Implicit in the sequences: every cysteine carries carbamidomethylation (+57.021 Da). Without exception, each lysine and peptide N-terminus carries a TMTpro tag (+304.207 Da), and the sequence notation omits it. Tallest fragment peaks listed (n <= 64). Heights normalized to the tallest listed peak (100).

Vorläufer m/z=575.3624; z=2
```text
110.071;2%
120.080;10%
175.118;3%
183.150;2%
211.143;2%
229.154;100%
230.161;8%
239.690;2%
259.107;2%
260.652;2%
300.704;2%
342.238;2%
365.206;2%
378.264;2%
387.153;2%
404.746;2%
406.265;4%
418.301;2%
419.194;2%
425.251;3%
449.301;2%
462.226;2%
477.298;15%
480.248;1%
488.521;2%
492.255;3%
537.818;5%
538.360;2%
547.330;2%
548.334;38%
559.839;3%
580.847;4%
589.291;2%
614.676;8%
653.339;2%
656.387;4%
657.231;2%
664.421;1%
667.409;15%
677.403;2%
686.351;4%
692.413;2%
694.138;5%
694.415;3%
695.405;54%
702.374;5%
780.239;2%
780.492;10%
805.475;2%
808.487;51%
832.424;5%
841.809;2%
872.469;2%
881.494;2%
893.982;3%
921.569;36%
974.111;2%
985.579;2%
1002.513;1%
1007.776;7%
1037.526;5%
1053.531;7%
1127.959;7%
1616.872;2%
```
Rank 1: TAAFLLPI
Probability: 50%
Also possible: TAAFLIPL - 50%
These differ only by I and L, which have the same mass.
Observed mass: 1148.710 Da
Peak assignments (first sequence):
229.154 → y2+
342.238 → y3+
406.265 → b1+
477.298 → b2+
548.334 → b3+
695.405 → b4+
808.487 → b5+
921.569 → b6+
211.143 → y2-H2O+
378.264 → a1+
449.301 → a2+
667.409 → a4+
780.492 → a5+
120.080 → immonium F

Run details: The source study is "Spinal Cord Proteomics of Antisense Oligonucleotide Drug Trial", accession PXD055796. The sample was obtained from Homo sapiens. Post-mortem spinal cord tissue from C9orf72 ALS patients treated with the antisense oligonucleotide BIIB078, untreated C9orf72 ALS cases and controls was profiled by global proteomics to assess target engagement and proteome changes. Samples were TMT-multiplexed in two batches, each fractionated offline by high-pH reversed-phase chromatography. Experimental condition: run type: fraction series; material: spinal cord tissue; extract: high-pH reversed-phase peptide fraction; fraction: 25. Protein digestion was performed with trypsin. Spectra were acquired by HCD fragmentation; the instrument was Orbitrap Astral.